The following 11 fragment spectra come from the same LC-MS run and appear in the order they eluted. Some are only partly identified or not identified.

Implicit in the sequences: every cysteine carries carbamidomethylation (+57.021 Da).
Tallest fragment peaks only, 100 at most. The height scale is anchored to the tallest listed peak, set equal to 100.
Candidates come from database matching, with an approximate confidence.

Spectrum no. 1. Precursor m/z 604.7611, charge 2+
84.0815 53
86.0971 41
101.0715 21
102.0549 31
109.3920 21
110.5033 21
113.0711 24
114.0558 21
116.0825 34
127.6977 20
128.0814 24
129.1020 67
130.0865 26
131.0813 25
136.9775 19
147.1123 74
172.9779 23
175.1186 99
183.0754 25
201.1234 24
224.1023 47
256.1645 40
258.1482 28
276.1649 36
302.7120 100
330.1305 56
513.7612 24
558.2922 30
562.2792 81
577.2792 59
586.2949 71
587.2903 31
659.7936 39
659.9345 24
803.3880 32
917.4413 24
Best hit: no peptide assigned
Precursor neutral mass: 1207.508 Da

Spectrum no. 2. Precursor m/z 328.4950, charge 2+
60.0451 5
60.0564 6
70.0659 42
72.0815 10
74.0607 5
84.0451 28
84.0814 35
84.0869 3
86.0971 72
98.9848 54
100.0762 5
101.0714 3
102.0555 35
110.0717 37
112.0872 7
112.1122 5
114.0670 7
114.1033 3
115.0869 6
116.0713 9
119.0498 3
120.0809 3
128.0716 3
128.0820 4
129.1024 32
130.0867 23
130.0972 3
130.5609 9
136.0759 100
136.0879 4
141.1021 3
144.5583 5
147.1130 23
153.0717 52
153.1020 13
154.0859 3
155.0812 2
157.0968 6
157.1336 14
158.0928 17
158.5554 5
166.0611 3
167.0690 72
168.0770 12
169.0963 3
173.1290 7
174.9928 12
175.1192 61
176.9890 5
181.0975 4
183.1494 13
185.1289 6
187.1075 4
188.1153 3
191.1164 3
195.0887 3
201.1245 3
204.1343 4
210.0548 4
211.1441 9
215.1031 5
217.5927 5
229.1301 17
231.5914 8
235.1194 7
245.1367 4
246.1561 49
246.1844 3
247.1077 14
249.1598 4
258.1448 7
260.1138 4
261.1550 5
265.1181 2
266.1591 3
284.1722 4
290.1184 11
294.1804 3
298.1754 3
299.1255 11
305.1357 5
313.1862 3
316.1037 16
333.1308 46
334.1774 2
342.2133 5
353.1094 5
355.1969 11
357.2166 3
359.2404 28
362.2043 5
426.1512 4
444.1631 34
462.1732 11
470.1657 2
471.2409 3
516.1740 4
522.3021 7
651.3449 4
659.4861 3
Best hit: unassigned
Precursor neutral mass: 654.975 Da

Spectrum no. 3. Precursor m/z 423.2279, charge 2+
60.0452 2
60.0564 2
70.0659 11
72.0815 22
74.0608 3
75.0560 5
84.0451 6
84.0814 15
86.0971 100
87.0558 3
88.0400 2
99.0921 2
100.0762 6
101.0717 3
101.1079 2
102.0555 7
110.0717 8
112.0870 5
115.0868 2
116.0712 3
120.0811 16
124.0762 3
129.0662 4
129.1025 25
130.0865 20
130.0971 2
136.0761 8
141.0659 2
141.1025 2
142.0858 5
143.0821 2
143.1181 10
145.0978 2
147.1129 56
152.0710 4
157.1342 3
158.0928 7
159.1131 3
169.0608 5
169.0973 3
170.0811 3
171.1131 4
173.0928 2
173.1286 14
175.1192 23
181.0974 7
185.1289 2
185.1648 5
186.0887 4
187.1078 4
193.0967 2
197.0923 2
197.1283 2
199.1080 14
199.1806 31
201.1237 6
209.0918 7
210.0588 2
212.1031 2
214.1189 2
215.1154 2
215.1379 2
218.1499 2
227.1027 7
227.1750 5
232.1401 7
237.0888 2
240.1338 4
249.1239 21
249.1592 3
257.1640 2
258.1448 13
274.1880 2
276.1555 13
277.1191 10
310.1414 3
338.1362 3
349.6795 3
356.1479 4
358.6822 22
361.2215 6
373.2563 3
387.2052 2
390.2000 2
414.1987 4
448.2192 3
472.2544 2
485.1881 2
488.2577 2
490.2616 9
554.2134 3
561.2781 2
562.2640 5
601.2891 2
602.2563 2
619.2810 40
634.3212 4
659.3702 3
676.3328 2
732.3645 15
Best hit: ILGNSEGR
How sure: highly likely
Mods: none; Monoisotopic mass: 844.4403 Da; Error: +1.1 ppm; Intensity explained: 34%; Cleavages seen: 6 of 7; Protein match: ER to Golgi transport-related protein (C24D10.4, O44134); Residues: 28-35; Species: Caenorhabditis elegans; Precursor neutral mass: 844.441 Da
Fragment assignments: 60.05 = imm(S); 84.05 = imm(E-H2O); 86.10 = imm(L/I); 87.06 = imm(N); 102.06 = imm(E); 112.09 = imm(R-NH3); 158.09 = y1-NH3; 175.12 = y1; 199.18 = a2; 215.12 = y2-NH3; 227.18 = b2; 232.14 = y2; 310.14 = y6^2; 448.22 = y4; 562.26 = y5; 602.26 = y6-NH3; 619.28 = y6; 732.36 = y7

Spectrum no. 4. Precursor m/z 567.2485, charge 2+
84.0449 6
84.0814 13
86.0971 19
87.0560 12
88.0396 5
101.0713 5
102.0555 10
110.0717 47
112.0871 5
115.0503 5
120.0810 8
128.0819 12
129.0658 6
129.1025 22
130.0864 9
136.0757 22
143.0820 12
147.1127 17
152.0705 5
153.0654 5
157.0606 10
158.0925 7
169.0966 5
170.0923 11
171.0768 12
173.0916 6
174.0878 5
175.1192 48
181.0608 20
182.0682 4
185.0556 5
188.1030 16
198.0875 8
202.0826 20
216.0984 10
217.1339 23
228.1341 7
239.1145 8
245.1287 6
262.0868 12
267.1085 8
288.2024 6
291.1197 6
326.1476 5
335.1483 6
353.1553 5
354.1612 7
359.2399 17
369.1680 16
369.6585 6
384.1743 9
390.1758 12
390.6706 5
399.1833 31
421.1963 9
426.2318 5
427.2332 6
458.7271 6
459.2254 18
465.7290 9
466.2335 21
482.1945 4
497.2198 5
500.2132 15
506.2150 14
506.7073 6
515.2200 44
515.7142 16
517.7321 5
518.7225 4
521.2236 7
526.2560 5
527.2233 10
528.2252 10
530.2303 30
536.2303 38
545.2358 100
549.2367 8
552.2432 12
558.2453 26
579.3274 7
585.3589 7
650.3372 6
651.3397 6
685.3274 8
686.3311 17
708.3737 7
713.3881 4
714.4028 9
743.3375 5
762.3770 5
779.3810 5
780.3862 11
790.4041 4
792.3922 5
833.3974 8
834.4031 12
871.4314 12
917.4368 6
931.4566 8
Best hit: none found
Precursor neutral mass: 1132.482 Da

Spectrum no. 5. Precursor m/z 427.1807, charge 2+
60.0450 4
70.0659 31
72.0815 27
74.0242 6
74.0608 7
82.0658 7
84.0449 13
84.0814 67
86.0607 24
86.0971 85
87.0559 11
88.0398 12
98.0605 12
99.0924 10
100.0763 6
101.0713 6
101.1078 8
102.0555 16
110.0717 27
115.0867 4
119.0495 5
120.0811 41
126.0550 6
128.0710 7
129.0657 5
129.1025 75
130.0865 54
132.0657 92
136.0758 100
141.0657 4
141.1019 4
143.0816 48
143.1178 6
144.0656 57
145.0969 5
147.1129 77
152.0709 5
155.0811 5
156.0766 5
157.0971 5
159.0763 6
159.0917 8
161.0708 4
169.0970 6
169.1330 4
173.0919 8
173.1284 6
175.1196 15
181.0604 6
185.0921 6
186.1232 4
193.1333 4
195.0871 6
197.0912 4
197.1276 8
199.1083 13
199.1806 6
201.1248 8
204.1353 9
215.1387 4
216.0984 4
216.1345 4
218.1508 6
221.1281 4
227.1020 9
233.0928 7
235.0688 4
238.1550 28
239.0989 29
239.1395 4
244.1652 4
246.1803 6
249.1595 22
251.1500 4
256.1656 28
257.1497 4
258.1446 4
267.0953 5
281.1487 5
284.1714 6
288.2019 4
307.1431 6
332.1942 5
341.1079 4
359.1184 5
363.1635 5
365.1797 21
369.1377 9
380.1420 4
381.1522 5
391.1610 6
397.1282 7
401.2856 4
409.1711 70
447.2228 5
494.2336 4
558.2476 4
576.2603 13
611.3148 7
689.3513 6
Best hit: TGVCECK
How sure: less likely
Precursor neutral mass: 852.347 Da
Fragment assignments: 72.08 = imm(V); 74.06 = a1; 84.04 = imm(E-H2O); 84.08 = imm(K-NH3); 101.11 = imm(K); 102.06 = imm(E); 129.10 = y1-H2O; 130.09 = y1-NH3; 141.07 = b2-H2O; 147.11 = y1; 159.08 = b2; 258.14 = b3; 307.14 = y2

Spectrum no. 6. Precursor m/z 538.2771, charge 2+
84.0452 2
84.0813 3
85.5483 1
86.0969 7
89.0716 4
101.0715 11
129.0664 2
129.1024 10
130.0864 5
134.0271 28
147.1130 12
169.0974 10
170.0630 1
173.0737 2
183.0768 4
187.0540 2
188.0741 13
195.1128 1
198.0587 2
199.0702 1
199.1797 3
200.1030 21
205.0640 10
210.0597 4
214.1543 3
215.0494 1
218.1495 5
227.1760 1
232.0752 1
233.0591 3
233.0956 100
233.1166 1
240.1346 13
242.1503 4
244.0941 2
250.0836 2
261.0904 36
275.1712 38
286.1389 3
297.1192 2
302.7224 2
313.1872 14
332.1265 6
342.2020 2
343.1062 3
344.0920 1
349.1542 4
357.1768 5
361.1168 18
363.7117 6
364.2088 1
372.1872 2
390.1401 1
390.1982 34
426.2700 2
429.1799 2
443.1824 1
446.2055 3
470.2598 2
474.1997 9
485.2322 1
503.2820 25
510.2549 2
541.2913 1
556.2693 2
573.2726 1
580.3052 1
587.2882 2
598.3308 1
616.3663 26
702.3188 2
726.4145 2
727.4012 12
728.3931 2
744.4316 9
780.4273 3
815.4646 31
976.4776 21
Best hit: (ac)-M(ox)AAIQDGLAK
How sure: less likely
Other possibilities: (ac)-M(ox)AAQIDGLAK [less likely]
The order of two neighbouring residues is in doubt.
Precursor neutral mass: 1074.540 Da
Fragment assignments under the best match: 84.05 = imm(Q-NH3); 84.08 = imm(K-NH3); 86.10 = imm(L/I); 101.07 = imm(Q); 129.10 = y1-H2O; 130.09 = y1-NH3; 147.11 = y1; 214.15 = internal IQ-CO; 218.15 = y2; 233.10 = a2; 242.15 = internal IQ; 244.09 = internal QD; 261.09 = b2; 286.14 = internal DGL; 313.19 = internal AIQ; 332.13 = b3; 357.18 = internal IQD; 363.71 = y7-H2O^2; 364.21 = y7-NH3^2; 503.28 = y5; 573.27 = b5; 726.41 = y7-H2O; 727.40 = y7-NH3; 744.43 = y7; 815.46 = y8

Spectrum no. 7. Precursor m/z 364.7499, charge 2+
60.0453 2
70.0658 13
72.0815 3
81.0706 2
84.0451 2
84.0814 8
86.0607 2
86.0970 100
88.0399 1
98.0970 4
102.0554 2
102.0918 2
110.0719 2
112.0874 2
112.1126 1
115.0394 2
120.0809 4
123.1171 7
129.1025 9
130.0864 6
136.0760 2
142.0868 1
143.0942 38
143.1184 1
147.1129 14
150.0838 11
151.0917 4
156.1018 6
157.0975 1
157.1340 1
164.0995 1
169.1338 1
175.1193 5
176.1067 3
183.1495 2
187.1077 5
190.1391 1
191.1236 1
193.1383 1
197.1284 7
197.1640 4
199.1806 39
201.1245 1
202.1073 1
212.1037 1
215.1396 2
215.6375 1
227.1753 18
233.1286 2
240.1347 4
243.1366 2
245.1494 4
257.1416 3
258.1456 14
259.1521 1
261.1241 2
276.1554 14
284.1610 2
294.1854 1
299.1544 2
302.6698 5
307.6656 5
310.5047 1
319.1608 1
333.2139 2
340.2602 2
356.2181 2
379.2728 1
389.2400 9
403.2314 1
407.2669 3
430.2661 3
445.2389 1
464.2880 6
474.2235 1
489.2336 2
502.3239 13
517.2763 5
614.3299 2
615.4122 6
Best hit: no peptide assigned
Precursor neutral mass: 727.485 Da

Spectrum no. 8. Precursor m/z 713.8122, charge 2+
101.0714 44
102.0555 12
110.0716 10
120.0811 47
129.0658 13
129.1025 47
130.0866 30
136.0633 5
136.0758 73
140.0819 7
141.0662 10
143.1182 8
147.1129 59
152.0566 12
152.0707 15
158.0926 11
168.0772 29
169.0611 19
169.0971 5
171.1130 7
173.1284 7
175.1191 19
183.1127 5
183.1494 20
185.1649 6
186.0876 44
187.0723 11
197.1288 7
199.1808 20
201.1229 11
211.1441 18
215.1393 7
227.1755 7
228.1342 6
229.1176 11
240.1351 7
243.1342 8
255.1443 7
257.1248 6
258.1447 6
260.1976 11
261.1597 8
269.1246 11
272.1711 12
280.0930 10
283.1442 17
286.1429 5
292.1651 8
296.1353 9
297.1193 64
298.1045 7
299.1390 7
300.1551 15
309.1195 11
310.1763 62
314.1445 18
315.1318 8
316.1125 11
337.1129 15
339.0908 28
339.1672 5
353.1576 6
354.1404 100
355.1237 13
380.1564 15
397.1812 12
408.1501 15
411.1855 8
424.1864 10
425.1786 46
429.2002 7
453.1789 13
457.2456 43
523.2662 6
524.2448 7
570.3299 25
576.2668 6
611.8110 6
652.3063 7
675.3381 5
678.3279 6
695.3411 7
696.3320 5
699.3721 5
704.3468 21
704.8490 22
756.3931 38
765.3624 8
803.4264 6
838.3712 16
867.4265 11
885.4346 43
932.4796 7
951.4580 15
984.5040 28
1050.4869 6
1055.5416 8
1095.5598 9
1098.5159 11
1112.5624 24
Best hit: none found
Precursor neutral mass: 1425.610 Da

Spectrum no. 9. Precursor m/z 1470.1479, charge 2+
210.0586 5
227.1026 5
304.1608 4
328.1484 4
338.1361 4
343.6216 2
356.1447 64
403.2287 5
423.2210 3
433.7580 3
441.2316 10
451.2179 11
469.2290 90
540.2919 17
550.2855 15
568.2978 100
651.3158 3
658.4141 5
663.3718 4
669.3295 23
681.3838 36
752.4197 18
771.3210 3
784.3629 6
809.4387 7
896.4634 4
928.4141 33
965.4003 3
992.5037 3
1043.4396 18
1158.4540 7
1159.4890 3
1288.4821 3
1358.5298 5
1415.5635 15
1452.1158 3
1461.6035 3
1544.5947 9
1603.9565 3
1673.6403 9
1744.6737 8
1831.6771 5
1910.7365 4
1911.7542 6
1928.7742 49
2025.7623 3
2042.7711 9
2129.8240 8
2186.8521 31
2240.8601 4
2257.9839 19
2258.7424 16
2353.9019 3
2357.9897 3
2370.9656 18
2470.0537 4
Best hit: not identified
Precursor neutral mass: 2938.281 Da

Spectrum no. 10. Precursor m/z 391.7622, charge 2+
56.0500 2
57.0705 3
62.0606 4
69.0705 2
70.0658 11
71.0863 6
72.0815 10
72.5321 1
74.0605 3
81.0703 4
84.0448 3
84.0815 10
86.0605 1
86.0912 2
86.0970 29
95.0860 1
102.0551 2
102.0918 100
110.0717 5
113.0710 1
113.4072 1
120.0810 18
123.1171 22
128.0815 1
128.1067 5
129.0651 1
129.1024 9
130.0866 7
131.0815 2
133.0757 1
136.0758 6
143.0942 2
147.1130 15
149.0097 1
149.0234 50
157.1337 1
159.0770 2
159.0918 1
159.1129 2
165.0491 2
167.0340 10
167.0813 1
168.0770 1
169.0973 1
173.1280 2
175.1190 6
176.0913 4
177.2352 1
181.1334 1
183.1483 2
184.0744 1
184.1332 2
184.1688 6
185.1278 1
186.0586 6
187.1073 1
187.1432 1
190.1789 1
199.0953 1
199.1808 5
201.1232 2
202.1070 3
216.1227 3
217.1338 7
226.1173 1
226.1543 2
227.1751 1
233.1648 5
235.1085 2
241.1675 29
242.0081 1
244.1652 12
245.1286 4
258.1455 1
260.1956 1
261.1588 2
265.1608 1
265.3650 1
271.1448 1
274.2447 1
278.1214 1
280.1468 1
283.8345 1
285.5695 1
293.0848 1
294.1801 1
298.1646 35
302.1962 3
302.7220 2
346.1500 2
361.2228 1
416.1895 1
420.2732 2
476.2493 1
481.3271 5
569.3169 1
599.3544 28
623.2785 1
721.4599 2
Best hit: not identified
Precursor neutral mass: 781.510 Da

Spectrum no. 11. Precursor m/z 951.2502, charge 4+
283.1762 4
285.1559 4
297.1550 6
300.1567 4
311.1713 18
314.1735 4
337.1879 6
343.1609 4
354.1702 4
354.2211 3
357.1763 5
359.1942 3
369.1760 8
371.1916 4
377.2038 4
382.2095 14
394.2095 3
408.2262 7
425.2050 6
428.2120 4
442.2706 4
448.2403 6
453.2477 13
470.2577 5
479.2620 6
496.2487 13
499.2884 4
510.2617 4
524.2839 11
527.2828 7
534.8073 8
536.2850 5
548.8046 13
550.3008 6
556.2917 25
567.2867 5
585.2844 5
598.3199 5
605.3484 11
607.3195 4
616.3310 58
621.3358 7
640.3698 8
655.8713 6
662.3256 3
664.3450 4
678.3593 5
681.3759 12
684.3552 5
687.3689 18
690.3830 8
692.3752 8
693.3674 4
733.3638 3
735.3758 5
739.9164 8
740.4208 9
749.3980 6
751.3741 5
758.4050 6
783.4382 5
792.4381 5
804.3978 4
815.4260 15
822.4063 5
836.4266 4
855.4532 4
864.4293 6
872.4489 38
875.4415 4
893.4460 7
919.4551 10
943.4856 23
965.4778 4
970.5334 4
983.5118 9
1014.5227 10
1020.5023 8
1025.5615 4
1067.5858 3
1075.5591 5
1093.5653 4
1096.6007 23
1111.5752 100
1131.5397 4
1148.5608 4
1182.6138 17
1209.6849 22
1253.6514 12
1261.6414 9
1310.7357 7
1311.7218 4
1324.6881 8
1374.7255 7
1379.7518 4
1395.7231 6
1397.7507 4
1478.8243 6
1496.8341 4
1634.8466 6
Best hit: no peptide assigned
Precursor neutral mass: 3800.972 Da

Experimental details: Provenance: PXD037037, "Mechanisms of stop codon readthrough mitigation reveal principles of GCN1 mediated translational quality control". The study covers Caenorhabditis elegans and Homo sapiens. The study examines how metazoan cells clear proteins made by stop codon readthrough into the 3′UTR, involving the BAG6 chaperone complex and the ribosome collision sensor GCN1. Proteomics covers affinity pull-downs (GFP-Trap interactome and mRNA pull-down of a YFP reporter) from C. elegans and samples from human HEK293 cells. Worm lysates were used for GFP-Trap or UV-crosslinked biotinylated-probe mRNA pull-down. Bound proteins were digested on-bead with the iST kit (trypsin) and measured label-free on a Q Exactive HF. The proteins were cleaved with trypsin. Data were collected with HCD fragmentation on Q Exactive HF.